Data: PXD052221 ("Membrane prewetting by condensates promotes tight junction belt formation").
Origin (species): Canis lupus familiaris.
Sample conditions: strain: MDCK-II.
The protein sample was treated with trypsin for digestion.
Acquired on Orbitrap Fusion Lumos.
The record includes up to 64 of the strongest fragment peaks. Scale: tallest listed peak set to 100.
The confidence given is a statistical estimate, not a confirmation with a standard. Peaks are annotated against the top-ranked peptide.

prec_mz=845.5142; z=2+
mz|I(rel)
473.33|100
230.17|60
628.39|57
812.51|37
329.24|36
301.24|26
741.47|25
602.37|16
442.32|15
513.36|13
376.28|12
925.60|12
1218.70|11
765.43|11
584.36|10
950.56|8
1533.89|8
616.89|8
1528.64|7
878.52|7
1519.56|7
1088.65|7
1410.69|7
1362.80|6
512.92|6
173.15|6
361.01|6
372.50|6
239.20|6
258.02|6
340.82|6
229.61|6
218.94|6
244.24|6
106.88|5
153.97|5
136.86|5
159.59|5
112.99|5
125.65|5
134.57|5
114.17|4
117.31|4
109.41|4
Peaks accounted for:
473.33: y2
230.17: tag ion
628.39: b4
812.51: b6
329.24: b1
301.24: a1
741.47: b5
602.37: y3
442.32: b2
513.36: b3
376.28: y1
925.60: b7
765.43: y4
584.36: y3-H2O
878.52: y5
1088.65: b8
Interpretation: [+229.1629]-VLADLAIYEPK[+229.1629]
Confidence: 0.99
Other contenders: none in contention
Formula: C74[13C]8H134N14[15N]2O21; Calculated mass: 1689.0119 Da; Explained intensity: 73%; Backbone bonds with an ion: 10 of 10; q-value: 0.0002; Protein: Large ribosomal subunit protein bL20m (MRPL20, A0A8C0RXC9); Residues: 101-111; Precursor neutral mass: 1689.014 Da; Order not shown by the fragments: none